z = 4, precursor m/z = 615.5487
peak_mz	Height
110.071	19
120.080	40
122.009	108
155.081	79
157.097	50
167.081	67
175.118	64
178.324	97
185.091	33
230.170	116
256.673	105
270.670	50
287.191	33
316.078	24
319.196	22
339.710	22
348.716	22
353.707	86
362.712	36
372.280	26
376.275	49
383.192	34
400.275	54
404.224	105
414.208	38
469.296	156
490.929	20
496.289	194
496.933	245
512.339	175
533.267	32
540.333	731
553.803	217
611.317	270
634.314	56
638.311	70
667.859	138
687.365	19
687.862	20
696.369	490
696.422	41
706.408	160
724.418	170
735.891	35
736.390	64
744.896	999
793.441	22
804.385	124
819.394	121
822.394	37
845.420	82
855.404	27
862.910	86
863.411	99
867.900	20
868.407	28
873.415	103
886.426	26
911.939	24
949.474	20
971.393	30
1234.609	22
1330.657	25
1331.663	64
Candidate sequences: {"(+229.16)-GLS(+79.97)APSC(+45.99)PGLDDK(+229.16)TEASAR": 0.99}
Modified residues: a TMT 6/10/11-plex tag on the N-terminus, phosphorylation on S3, methylthio (MMTS) blocking on C7 and a TMT 6/10/11-plex tag on K13 | Share of listed intensity explained: 77% | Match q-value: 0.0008 | Protein: Perilipin-1 (Plin1, Q8CGN5) | Location: 458-476 | Species: Mus musculus | Order taken from the database: S3-A4, A16-A18
Peaks accounted for: 155.081 is int. PG, 157.097 is int. PS-CO, 167.081 is int. PS-H2O, 175.118 is y1, 185.091 is int. PS, 230.170 is intact tag, 287.191 is b1, 372.280 is a2, 383.192 is int. PGLD, 400.275 is b2, 404.224 is y4, 469.296 is b3-H3PO4, 496.289 is y7^2, 496.933 is y12^3, 533.267 is y5, 540.333 is b4-H3PO4, 553.803 is y8^2, 611.317 is y9^2, 634.314 is y6, 638.311 is b4, 667.859 is y10^2, 687.365 is y11-H2O^2, 687.862 is y11-NH3^2, 696.369 is y11^2, 724.418 is b6-H3PO4, 735.891 is y12-H2O^2, 744.896 is y12^2, 804.385 is b6-H2O, 819.394 is y13^2, 822.394 is b6, 862.910 is y14^2, 863.411 is y14^2 isotope, 873.415 is b7-H3PO4, 971.393 is b7

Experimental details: The biological material was derived from Mus musculus. Digestion: trypsin. The instrument was Orbitrap Fusion Lumos.